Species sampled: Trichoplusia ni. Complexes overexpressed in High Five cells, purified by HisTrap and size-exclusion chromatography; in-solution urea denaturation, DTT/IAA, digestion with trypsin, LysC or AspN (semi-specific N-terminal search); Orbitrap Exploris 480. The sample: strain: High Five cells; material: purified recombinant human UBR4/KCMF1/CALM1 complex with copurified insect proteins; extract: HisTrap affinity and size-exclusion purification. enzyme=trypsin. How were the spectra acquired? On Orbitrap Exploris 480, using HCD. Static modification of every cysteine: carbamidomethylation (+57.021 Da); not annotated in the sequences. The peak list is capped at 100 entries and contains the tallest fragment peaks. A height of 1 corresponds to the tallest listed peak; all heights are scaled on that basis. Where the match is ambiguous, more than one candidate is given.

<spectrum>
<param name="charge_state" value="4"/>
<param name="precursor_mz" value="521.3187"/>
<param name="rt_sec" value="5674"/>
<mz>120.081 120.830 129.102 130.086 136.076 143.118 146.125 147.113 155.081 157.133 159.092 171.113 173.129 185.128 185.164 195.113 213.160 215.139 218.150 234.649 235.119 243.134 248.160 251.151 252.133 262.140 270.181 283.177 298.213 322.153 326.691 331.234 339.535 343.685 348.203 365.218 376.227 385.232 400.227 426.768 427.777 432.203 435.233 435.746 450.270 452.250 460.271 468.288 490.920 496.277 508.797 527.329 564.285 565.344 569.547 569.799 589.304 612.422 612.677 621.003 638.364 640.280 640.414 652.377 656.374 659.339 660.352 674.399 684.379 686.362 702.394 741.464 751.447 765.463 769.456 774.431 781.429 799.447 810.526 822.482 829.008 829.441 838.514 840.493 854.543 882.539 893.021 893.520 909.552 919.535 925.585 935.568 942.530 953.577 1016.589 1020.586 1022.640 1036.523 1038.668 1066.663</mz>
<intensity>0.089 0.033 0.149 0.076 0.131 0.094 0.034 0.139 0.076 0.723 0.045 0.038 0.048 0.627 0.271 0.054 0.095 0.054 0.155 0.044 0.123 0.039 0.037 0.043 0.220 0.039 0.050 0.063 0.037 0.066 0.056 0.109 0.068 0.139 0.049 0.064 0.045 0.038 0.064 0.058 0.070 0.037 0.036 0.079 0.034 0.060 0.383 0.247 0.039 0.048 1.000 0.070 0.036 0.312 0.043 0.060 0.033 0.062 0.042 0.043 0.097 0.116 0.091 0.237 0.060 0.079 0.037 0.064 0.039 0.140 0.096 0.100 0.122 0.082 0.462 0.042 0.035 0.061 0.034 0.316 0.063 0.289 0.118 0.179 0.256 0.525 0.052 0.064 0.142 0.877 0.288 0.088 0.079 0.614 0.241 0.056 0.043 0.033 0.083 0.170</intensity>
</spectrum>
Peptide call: IALEGLRVTIPPGISPHIAK
Confidence: 0.99
Elemental formula: C96H164N26O25
Precursor error: +4.6 ppm
Explained intensity: 61%
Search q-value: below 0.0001
From protein: Integrin-linked protein kinase (LOC113497766, A0A7E5VY61)
Protein's organism: Trichoplusia ni
Stretches of unproven order: I1-A2, E4-V8
Peaks accounted for: 129.102 [y1-18] | 130.086 [y1-17] | 143.118 [int. GL-28] | 147.113 [y1] | 155.081 [int. PG] | 157.133 [a2] | 171.113 [int. GL] | 185.128 [b2] | 195.113 [int. PP] | 215.139 [int. TI] | 218.150 [y2] | 234.649 [y4^2] | 235.119 [int. PH] | 243.134 [int. LE] | 251.151 [int. HI] | 252.133 [int. PPG] | 283.177 [y5^2] | 298.213 [b3] | 322.153 [int. SPH] | 326.691 [y6^2] | 331.234 [y3] | 339.535 [y10^3] | 348.203 [int. PHI] | 365.218 [int. IPPG] | 426.768 [b8^2] | 435.233 [int. ISPH] | 452.250 [int. PPGIS] | 460.271 [y9^2] | 468.288 [y4] | 508.797 [y10^2] | 565.344 [y5] | 652.377 [y6] | 765.463 [y7] | 822.482 [y8] | 893.021 [y17^2] | 893.520 [y17^2 isotope] | 919.535 [y9] | 925.585 [a9] | 935.568 [b9-18] | 953.577 [b9] | 1016.589 [y10] | 1038.668 [a10] | 1066.663 [b10]